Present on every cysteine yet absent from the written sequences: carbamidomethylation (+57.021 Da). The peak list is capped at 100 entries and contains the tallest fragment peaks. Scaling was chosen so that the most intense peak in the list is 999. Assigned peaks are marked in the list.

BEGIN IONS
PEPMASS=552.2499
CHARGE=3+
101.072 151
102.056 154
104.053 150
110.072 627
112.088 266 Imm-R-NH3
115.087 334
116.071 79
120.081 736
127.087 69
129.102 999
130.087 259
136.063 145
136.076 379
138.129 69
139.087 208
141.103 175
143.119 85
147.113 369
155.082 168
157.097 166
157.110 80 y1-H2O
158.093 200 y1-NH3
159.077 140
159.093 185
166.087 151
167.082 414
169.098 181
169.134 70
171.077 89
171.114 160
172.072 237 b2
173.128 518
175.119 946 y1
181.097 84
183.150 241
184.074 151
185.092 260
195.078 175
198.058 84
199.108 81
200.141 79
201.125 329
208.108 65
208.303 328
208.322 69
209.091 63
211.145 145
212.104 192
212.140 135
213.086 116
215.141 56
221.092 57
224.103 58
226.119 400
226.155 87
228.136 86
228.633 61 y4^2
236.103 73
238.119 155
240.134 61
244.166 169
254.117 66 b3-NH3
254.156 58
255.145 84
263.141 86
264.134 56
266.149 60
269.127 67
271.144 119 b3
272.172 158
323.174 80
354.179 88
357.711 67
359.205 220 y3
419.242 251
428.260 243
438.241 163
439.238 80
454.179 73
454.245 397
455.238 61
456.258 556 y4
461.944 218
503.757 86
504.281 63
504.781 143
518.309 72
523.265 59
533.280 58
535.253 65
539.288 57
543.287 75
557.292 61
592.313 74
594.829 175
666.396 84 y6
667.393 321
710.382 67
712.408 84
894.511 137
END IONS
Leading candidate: NGVIDRS[+79.9663]S[+79.9663]PLPPSR
Probability: 90%
Modifications: phosphorylation on S7 and phosphorylation on S8
Theoretical neutral mass: 1653.7277 Da
Backbone bonds with an ion: 6 of 13
Protein: Zinc finger PHD-type domain-containing protein (NCU09388, Q7SCV6)
Organism: Neurospora crassa
Residues the ladder does not order: N1-G2, I4-S8, P9-L10, P12-S13

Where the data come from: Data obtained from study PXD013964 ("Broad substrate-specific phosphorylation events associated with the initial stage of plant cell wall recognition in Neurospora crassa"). Sample source (organism): Neurospora crassa. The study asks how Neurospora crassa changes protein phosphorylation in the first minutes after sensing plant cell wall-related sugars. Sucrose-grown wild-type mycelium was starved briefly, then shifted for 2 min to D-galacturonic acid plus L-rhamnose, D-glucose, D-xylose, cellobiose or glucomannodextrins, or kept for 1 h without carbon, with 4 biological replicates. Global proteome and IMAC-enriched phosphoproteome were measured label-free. Digestion was done with trypsin. Spectra were acquired on Q Exactive.